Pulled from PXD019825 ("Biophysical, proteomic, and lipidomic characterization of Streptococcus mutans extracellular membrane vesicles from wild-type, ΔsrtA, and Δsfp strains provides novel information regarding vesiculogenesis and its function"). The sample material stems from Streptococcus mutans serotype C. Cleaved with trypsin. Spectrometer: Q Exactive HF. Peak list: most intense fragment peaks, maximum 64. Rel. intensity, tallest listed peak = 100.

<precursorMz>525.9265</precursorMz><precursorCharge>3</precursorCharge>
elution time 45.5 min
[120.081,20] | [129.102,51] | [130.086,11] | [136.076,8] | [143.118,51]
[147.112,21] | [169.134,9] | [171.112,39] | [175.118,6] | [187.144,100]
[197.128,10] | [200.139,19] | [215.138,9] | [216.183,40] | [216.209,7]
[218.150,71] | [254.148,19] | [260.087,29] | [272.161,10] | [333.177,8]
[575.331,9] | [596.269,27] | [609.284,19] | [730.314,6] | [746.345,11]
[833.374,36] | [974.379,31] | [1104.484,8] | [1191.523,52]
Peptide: VATISGDVSHFEDAK (prob. 0.99)
Modifications: none; Formula: C68H106N18O25; Theoretical neutral mass: 1574.7577 Da; Bonds covered: 10 of 14; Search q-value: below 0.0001; Source protein: 3-oxoacyl-[acyl-carrier-protein] reductase (fabG, A0AAX1K2C8); Location: 55-69; Species: Streptococcus mutans; Observed mass: 1574.758 Da
Identified fragments: y1+ at 147.112, y2+ at 218.150, y3+ at 333.177, y5+ at 609.284, y6+ at 746.345, y7+ at 833.374, y10+ at 1104.484, y11+ at 1191.523, y11++ at 596.269, b2+ at 171.112, b3+ at 272.161, y1-H2O+ at 129.102, y1-NH3+ at 130.086, y2-H2O+ at 200.139, b3-H2O+ at 254.148, a2+ at 143.118, internal TI-CO at 187.144, internal TI-H2O at 197.128, internal TI at 215.138, internal SGD at 260.087, imm. F at 120.081